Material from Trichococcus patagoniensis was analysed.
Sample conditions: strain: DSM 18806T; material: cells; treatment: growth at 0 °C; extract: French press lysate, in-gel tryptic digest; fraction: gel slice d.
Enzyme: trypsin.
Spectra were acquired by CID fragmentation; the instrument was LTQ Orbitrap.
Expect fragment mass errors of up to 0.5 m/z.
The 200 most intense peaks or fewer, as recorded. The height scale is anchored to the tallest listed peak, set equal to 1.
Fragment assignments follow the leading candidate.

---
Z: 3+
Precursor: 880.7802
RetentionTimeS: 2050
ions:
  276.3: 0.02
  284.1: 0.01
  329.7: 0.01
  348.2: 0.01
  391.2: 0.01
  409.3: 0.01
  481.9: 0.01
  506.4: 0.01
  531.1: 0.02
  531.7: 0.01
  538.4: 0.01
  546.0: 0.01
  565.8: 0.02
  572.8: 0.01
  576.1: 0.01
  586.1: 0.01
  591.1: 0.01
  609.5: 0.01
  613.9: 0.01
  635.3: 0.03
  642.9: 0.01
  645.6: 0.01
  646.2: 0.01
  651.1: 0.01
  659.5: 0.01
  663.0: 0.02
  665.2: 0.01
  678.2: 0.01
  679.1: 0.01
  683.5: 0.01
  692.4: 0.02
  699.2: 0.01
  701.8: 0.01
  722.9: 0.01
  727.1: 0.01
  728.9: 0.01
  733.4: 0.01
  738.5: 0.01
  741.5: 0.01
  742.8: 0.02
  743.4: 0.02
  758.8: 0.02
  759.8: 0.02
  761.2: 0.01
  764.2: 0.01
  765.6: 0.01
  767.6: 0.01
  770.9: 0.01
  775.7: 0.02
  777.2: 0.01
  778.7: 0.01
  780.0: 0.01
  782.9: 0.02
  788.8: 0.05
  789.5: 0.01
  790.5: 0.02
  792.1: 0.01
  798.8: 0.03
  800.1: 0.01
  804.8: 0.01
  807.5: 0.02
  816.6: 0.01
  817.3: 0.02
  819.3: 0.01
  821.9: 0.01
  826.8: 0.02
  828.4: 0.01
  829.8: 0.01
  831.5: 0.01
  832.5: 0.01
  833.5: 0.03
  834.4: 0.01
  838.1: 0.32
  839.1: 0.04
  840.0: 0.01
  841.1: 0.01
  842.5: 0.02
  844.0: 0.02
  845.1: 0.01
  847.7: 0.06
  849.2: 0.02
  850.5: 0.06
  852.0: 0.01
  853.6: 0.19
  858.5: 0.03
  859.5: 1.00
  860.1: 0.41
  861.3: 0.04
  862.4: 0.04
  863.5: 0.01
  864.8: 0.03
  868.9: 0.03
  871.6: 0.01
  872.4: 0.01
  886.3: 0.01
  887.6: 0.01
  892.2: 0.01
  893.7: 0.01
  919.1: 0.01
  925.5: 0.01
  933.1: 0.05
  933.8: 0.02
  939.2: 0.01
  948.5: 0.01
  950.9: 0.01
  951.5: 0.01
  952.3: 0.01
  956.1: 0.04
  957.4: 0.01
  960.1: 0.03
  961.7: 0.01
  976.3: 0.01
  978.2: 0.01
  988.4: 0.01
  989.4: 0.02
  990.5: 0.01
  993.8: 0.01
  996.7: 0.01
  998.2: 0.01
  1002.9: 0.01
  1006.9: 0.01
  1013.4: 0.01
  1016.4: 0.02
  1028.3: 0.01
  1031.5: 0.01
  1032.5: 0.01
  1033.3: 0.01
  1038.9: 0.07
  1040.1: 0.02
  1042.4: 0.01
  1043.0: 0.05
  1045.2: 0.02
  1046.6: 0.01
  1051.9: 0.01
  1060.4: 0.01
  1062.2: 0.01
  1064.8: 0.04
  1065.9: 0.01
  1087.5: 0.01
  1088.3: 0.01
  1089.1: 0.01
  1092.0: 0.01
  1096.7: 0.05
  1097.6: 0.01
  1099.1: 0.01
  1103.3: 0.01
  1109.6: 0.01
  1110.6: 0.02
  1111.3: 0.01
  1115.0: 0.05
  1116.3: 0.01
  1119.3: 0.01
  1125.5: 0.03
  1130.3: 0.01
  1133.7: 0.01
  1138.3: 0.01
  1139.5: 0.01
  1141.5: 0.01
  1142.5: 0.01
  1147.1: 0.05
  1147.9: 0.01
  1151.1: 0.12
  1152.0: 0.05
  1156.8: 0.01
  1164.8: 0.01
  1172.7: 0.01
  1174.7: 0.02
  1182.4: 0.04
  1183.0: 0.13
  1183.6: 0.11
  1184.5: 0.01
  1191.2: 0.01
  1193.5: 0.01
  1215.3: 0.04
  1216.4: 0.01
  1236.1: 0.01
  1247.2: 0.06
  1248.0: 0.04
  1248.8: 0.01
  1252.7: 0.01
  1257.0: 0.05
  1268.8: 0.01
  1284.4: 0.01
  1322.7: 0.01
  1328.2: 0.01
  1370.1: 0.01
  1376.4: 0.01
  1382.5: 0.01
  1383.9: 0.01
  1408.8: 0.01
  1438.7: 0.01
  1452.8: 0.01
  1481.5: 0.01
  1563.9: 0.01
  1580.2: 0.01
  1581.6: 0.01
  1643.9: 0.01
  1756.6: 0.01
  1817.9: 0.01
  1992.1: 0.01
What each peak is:
692.4  b12 2+
860.1  y15-H2O 2+
868.9  y15 2+
933.1  y16 2+
1096.7  y19 2+
1125.5  b20 2+
1147.1  y20 2+
1183.0  b21 2+ or y21 2+
1247.2  y22 2+
Proposed peptide: M[+15.9949]EATDVIKRPIITEASMLAM[+31.9898]DEK (low) / M[+15.9949]EATDVIKRPIITEASM[+31.9898]LAMDEK (very low)
Localization is not certain.
Precursor neutral mass: 2639.319 Da